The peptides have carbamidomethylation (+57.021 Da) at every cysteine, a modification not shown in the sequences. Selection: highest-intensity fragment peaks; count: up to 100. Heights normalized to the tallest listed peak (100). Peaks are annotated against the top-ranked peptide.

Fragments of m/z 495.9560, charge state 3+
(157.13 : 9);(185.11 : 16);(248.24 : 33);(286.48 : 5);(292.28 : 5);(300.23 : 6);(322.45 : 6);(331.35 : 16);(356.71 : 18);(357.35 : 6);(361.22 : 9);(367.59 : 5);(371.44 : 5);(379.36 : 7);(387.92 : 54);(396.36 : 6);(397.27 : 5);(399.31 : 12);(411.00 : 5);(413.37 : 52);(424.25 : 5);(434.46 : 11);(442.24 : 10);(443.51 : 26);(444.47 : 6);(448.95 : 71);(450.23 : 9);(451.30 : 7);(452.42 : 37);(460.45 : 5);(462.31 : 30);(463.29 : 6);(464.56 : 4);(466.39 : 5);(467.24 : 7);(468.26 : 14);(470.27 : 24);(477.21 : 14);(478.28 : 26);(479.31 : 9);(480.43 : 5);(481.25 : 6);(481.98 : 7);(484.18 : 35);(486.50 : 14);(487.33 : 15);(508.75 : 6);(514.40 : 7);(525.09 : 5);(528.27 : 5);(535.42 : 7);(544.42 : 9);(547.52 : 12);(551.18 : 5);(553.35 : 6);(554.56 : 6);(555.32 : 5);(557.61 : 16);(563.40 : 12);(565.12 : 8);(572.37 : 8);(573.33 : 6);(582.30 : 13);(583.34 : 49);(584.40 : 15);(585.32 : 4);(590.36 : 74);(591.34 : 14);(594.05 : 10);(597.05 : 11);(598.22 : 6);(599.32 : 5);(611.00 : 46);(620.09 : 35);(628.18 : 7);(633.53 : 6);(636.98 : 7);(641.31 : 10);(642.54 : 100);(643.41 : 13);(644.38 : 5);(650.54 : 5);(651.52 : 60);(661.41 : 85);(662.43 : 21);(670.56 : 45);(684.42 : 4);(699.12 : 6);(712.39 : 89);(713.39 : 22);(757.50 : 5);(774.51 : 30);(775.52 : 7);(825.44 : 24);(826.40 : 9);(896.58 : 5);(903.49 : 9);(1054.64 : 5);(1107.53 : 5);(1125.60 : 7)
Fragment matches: 157.13: a2 | 185.11: b2 | 248.24: y2 | 300.23: b3 | 331.35: y6++ | 356.71: b7++ | 361.22: y3 | 387.92: y7++ | 399.31: b4 | 413.37: b8++ | 442.24: a5 | 448.95: b9++ | 452.42: y8++ | 462.31: y4 | 463.29: y4 iso1 | 470.27: b5 | 508.75: y9++ | 544.42: y10++ | 563.40: b11++ | 572.37: y5-H2O | 583.34: b6 | 584.40: b6 iso1 | 590.36: y5 | 591.34: y5 iso1 | 594.05: y11++ | 611.00: b12-H2O++ | 620.09: b12++ | 651.52: y12++ | 661.41: y6 | 662.43: y6 iso1 | 670.56: b13++ | 712.39: b7 | 713.39: b7 iso1 | 757.50: y7-NH3 | 774.51: y7 | 775.52: y7 iso1 | 825.44: b8 | 826.40: b8 iso1 | 896.58: b9 | 903.49: y8 | 1125.60: b11
Candidates:
1) ALDVAIELAQTLTK, probability 99%
Molecular formula: C66H116N16O22
Monoisotopic mass: 1484.8450 Da
Precursor error: +0.8 ppm
Explained intensity: 65%
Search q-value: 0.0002
Protein: Carnitinyl-CoA dehydratase (CGI_10010930, K1Q7X5)
Precursor neutral mass: 1484.846 Da

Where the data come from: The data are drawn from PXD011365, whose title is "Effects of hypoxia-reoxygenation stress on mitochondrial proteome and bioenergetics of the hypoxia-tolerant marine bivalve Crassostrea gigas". Origin (species): Magallana gigas. Recorded for this sample: material: gill mitochondria; extract: phosphoprotein-enriched mitochondrial proteins. Proteins were cut into peptides with trypsin. MS2 resolution: low (0.5 m/z tolerance).